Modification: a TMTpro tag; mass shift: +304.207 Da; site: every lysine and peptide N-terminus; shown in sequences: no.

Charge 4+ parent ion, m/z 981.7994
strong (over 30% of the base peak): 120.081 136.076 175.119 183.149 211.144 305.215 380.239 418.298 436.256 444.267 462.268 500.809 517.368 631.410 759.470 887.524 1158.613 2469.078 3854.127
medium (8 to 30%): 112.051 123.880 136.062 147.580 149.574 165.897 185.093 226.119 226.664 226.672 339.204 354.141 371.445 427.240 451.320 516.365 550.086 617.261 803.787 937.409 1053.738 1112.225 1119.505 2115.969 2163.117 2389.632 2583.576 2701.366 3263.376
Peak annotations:
175.119 → y1
462.268 → y4
1119.505 → y9
1158.613 → y17++
418.298 → b1
517.368 → b2
631.410 → b3
759.470 → b4
887.524 → b5
339.204 → int PQL
436.256 → int PPQL
120.081 → imm(F)
136.076 → imm(Y)
305.215 → tag ion
Suggested sequence: LVNQQLLADPLVPPQLTIKDFYMTDSISR [90%]
Modifications: only the fixed ones | Monoisotopic mass: 3923.1727 Da | Precursor error: -1.1 ppm | Share of listed intensity explained: 39% | Protein's organism: Homo sapiens | Measured neutral mass: 3923.168 Da | Residues whose order the peaks leave open: L6-V12, P13-D20, F21-D25, S26-S28

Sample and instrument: The biological material was derived from Homo sapiens. The sample: strain: LNCaP; material: nuclear lysate. Protein digestion was performed with trypsin. The instrument in this experiment was Orbitrap Exploris 480; ions were fragmented by HCD.